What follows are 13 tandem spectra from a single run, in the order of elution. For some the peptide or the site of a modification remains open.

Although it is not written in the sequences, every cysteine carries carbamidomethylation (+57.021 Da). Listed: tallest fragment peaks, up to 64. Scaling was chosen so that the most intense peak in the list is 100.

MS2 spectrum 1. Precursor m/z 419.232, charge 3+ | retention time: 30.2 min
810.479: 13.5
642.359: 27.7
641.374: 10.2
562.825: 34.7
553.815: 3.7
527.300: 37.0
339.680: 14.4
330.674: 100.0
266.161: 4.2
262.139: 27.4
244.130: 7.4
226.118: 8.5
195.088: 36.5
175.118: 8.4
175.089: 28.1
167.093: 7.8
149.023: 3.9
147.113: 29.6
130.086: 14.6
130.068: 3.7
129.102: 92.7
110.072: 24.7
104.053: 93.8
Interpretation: MADKGIIHKN[Deamidated]K - 99%
Molecular formula: C54H94N16O16S
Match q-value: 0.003
Residues the ladder does not order: A2-K4, G5-I7, H8-K9
Interpreted peaks: 147.113 is y1 +K, 262.139 is y2 +N[Deamidated], 527.300 is y4 +HK, 810.479 is y7 +GII, 562.825 is y10++ +ADK, 129.102 is y1-H2O, 130.086 is y1-NH3, 244.130 is y2-H2O, 553.815 is y10-H2O++, 175.089 is a2, 266.161 is internal-HK, 104.053 is imm. M, 110.072 is imm. H

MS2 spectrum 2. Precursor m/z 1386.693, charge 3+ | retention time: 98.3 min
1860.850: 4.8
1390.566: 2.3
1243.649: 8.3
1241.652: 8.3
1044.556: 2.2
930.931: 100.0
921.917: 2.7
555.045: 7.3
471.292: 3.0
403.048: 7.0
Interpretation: QEMLGALLHASRGGLDPIYCDTSPCTLRLVQDLAETR as its M+1 isotope - 55%
Interpreted peaks: 1044.556 is y9

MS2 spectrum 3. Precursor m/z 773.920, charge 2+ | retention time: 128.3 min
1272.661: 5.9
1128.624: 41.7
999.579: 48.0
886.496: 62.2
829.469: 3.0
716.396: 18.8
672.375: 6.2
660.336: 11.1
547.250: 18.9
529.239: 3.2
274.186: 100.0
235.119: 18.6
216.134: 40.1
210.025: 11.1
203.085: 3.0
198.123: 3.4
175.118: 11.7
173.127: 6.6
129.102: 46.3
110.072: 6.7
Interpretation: MASKELGIEVVDVR as its M+1 isotope - 98%
Molecular formula: C66H116N18O22S
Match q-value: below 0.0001
Residues the ladder does not order: M1-A2, S3-K4, E9-D12
Interpreted peaks: 175.118 is y1 +R, 274.186 is y2 +V, 716.396 is y6, 829.469 is y7 +I, 886.496 is y8 +G, 999.579 is y9 +L, 1128.624 is y10 +E, 672.375 is y12++ +SK, 203.085 is b2 +MA, 547.250 is b5 +SKE, 660.336 is b6 +L, 1272.661 is b12, 529.239 is b5-H2O, 198.123 is internal-SK-H2O, 216.134 is internal-SK

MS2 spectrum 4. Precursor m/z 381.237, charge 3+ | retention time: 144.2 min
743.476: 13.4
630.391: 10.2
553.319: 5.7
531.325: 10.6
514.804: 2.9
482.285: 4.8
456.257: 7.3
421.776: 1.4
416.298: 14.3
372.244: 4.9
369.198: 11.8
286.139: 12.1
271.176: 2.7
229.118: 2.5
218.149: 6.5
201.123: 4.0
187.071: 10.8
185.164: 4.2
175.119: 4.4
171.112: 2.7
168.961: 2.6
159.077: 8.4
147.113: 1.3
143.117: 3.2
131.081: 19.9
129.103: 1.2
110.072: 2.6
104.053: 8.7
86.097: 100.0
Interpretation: IDAVLVDIRK - 99%
Molecular formula: C51H92N14O15
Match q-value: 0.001
Residues the ladder does not order: I8-R9
Interpreted peaks: 147.113 is y1 +K, 416.298 is y3 +IR, 531.325 is y4 +D, 630.391 is y5 +V, 743.476 is y6 +L, 372.244 is y6++, 421.776 is y7++ +V, 514.804 is y9++ +DA, 229.118 is b2 +ID, 129.103 is y1-H2O, 201.123 is a2, 143.117 is internal-AV-CO, 159.077 is internal-DA-CO, 171.112 is internal-AV, 187.071 is internal-DA, 286.139 is internal-DAV, 86.097 is imm. L/I

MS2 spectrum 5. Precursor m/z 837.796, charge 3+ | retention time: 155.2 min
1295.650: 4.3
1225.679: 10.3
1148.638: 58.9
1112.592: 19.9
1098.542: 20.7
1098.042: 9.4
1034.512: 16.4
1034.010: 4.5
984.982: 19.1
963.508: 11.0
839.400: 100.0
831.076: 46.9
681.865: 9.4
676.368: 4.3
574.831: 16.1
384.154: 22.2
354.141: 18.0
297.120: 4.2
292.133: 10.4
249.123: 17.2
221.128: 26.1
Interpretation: VRGVAAIIGCDIHPLHNVSVLNR as its M+1 isotope - 45%; or VRGVAALIGCDIHPLHNVSVLNR as its M+1 isotope - 15%
The I/L forms fit the peaks equally well.
Interpreted peaks (first sequence): 1148.638 is y10, 574.831 is y10++, 1112.592 is b11, 1225.679 is b12 +I, 681.865 is b13++ +H

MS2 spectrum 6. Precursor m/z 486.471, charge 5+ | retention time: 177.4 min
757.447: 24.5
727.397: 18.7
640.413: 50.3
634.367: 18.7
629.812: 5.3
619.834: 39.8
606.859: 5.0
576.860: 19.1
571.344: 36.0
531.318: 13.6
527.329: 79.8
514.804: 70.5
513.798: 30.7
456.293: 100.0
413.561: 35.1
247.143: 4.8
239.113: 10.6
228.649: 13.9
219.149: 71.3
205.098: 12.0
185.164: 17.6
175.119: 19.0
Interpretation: VFGATDGHKFVN[Deamidated]GVLDKLAPALR as its M+2 isotope - 90%
Molecular formula: C111H176N30O31
Residues the ladder does not order: V1-F2, G3-V11, G13-K17, P20-L22
Interpreted peaks: 175.119 is y1 +R, 456.293 is y4 +PAL, 228.649 is y4++, 527.329 is y5 +A, 640.413 is y6 +L, 576.860 is y11++, 634.367 is y12++ +N[Deamidated], 727.397 is y21+++, 247.143 is b2 +VF, 219.149 is a2, 205.098 is internal-FG

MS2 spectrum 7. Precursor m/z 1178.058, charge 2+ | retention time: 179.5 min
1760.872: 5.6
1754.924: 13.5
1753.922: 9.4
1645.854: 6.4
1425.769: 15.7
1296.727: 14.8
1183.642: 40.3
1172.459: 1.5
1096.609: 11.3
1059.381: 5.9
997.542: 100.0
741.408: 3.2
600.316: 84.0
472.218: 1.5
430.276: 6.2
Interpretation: SGYTGEDGYEISVPAQAAEALAR - 85%
Molecular formula: C101H155N27O38
Residues the ladder does not order: S1-E6, G8-Y9, P14-E19, A20-R23
Interpreted peaks: 430.276 is y4, 997.542 is y10, 1096.609 is y11 +V, 1183.642 is y12 +S, 1296.727 is y13 +I, 1425.769 is y14 +E, 1645.854 is y16 +GY, 1760.872 is y17 +D, 1059.381 is b10

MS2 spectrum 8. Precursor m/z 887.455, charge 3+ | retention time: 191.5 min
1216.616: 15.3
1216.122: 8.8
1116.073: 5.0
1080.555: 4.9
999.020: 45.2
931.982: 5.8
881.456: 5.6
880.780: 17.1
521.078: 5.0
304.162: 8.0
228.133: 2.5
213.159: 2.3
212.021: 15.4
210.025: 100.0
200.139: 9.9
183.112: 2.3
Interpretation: QVAEAYPQINSISDLNQVLRDER as its M+2 isotope - 60%
Interpreted peaks: 304.162 is y2 +ER, 999.020 is y17++, 1080.555 is y18++ +Y, 1116.073 is y19++ +A, 1216.122 is y21++ +AE, 228.133 is b2 +QV, 200.139 is a2, 880.780 is precursor-H2O+++, 213.159 is internal-VL, 1216.616 is y21++ iso1

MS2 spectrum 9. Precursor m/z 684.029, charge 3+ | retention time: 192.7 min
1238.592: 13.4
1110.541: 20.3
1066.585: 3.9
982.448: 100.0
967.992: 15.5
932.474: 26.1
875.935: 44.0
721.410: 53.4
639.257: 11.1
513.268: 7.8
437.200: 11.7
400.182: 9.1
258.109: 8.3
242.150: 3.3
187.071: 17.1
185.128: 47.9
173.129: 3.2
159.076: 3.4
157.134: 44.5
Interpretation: IAIGDNLLQKPFVSDMMR as its M+2 isotope - 90%
Molecular formula: C90H150N24O26S2
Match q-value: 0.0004
Residues the ladder does not order: G4-L8, P11-V13, S14-D15, M16-R18
Interpreted peaks: 437.200 is y3 +MMR, 639.257 is y5 +SD, 982.448 is y8 +PFV, 1110.541 is y9 +K, 1238.592 is y10 +Q, 875.935 is y15++, 932.474 is y16++ +I, 967.992 is y17++ +A, 185.128 is b2 +IA, 157.134 is a2, 242.150 is internal-LQ, 400.182 is internal-IGDN

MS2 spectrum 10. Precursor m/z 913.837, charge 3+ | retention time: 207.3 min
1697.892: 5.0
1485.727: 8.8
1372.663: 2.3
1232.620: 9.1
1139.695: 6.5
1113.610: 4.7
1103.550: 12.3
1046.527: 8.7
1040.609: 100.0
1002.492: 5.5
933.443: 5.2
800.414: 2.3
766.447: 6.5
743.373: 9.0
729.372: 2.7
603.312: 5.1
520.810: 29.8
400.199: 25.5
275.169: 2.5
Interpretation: YVHIGFAVDTPDGLLVPVIKNVDQK as its M+2 isotope - 90%
Molecular formula: C127H201N31O36
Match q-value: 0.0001
Residues the ladder does not order: Y1-H3, I4-D9, P11-G13, P17-K20, N21-D23, Q24-K25
Interpreted peaks: 275.169 is y2 +QK, 603.312 is y5 +NVD, 1040.609 is y9, 520.810 is y9++, 1139.695 is y10 +V, 400.199 is b3 +YVH, 1002.492 is b9, 1103.550 is b10 +T, 1372.663 is b13 +PDG, 1485.727 is b14 +L, 743.373 is b14++, 1697.892 is b16 +LV

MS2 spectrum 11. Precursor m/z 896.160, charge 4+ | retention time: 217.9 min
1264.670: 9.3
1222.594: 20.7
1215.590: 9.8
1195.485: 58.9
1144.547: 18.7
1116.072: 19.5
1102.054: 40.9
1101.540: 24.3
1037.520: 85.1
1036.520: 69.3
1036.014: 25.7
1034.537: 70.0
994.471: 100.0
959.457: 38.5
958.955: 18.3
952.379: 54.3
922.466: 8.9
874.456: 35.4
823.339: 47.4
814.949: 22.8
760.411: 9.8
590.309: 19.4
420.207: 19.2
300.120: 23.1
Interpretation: HACSLDWLLLGQAEHNAAPSDVGWECDMLER as its M+1 isotope - 60%
Interpreted peaks: 823.339 is y6, 952.379 is y7 +E, 1195.485 is y9 +GW, 958.955 is b17++, 994.471 is b18++ +A, 300.120 is internal-PSD, 959.457 is b17++ iso1

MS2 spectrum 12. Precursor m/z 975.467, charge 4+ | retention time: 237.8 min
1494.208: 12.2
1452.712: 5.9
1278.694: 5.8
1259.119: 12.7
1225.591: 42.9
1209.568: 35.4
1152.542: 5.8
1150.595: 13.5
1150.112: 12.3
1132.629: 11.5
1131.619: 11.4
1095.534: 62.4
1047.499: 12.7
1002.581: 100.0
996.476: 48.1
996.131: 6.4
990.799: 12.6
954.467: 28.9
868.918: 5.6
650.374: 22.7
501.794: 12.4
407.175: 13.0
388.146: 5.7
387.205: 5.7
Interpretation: LICFVYDPEGWVNNPWGLESDLNRKDNDFEVR as its M+2 isotope - 60%
Interpreted peaks: 868.918 is y14++, 1095.534 is y18++, 1152.542 is y19++ +N, 1209.568 is y20++ +N, 1259.119 is y21++ +V, 996.131 is y25+++, 387.205 is b3 +LIC, 407.175 is internal-CFV

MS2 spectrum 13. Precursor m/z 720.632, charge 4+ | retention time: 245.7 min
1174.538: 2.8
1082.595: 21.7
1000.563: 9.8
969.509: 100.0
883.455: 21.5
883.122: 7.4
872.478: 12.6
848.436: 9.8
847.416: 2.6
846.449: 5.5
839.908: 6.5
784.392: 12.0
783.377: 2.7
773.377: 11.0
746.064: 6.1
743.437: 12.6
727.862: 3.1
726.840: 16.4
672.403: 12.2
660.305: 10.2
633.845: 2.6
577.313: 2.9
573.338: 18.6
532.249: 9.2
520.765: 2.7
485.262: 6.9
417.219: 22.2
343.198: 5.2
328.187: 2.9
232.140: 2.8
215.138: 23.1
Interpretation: TLQWDPQHAGALIDHLLPVLQDGGQR as its M+1 isotope - 90%
Molecular formula: C128H200N38O38
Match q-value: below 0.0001
Residues the ladder does not order: T1-L2, W4-L16, P18-V19, G23-R26
Interpreted peaks: 417.219 is y4, 532.249 is y5 +D, 660.305 is y6 +Q, 773.377 is y7 +L, 969.509 is y9 +PV, 485.262 is y9++, 1082.595 is y10 +L, 215.138 is b2 +TL, 343.198 is b3 +Q

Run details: The sample was prepared from Pseudomonas putida KT2440. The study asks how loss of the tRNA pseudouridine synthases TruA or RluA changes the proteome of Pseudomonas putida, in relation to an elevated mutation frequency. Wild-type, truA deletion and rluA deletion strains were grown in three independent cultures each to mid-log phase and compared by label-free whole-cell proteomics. Cells grown in M9 glucose + casamino acids to mid-log (OD580 ~1.0); whole-cell proteome trypsin digested; label-free LC-MS/MS on Agilent 1200 nanoLC with LTQ Orbitrap XL; MaxQuant/Perseus quantification. Sample details: strain: PaW85 (KT2440 isogenic); material: whole cells; genotype: truA deletion; medium: M9 glucose + casamino acids; time: mid-log phase. Digested with trypsin. MS used: LTQ Orbitrap XL.